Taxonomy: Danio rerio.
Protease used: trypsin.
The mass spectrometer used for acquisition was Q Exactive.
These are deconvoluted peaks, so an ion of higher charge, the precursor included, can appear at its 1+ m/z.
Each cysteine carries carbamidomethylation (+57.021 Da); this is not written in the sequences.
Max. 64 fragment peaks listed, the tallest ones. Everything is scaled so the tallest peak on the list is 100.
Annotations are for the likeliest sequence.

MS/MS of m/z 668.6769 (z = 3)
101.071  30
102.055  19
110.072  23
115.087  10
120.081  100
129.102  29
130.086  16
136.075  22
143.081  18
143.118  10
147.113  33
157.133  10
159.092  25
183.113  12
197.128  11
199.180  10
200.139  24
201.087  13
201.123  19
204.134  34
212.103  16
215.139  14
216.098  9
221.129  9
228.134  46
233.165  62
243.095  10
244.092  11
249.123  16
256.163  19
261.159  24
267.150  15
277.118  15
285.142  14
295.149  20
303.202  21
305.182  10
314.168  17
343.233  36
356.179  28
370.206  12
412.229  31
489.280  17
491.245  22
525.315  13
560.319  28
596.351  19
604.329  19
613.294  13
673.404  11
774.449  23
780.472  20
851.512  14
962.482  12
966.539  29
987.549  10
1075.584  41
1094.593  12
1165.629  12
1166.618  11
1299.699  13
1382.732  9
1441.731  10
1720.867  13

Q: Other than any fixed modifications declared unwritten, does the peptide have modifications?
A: No, none.

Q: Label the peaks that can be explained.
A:
* 101.071 = Imm-Q
* 102.055 = Imm-E
* 110.072 = Imm-H
* 120.081 = Imm-F
* 129.102 = y1-H2O
* 130.086 = y1-NH3
* 147.113 = y1
* 200.139 = a3
* 228.134 = b3
* 256.163 = int ALA
* 412.229 = y3
* 525.315 = y4
* 596.351 = y5
* 780.472 = y7
* 851.512 = y8
* 966.539 = y9
* 1094.593 = y10
* 1165.629 = y11
* 1441.731 = y13

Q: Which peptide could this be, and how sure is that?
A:
1. GGLSTFFEAQDALAAIHQK - almost certain, 99%

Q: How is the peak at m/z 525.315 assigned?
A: At m/z 525.315: y4, corresponding to the last 4 residues (IHQK), charge 1+.

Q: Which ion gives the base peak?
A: Peak at m/z 120.081, assigned Imm-F: the immonium ion of phenylalanine.